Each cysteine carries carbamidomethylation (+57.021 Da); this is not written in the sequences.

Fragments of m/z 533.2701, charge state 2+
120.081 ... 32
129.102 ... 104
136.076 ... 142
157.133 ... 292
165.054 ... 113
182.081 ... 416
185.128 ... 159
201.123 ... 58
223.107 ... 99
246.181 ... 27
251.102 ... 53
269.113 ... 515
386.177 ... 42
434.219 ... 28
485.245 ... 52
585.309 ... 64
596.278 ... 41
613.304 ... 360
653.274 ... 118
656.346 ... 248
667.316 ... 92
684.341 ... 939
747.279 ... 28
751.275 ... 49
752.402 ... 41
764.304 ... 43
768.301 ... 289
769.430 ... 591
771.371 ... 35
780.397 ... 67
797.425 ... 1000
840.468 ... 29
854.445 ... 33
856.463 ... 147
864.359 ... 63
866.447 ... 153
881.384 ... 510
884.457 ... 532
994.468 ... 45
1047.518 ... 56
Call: NDRVQALSY
Match confidence: very high
Modifications: none
Elemental formula: C45H72N14O16
Mass error: +0.5 ppm
Intensity explained: 78%
Bond coverage: 6 of 8
Precursor neutral mass: 1064.526 Da
Residues whose order the peaks leave open: N1-R3
Ion assignments: 797.43 = b7, 684.34 = b6, 769.43 = a7, 884.46 = b8, 269.11 = y2, 182.08 = y1, 613.30 = b5, 157.13 = AL-CO internal, 656.35 = a6, 185.13 = AL internal, 866.45 = b8-H2O, 856.46 = a8, 136.08 = imm. Y, 667.32 = b6-NH3, 780.40 = b7-NH3, 585.31 = a5, 201.12 = LS internal, 251.10 = y2-H2O, 485.25 = b4, 386.18 = b3, 596.28 = b5-NH3, 434.22 = b8-NH3 2+

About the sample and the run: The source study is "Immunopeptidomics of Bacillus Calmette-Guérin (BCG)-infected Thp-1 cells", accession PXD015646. The sample: organism: Homo sapiens infected with Mycobacterium bovis BCG; strain: THP-1; material: macrophage-like cells (PMA-differentiated); treatment: infection with BCG-GFP; extract: HLA class I-bound peptides (W6/32 immunoprecipitation); fraction: pooled even HPLC fractions. The analysis was done without digesting the sample with a protease. Spectra were acquired on Orbitrap Fusion Lumos.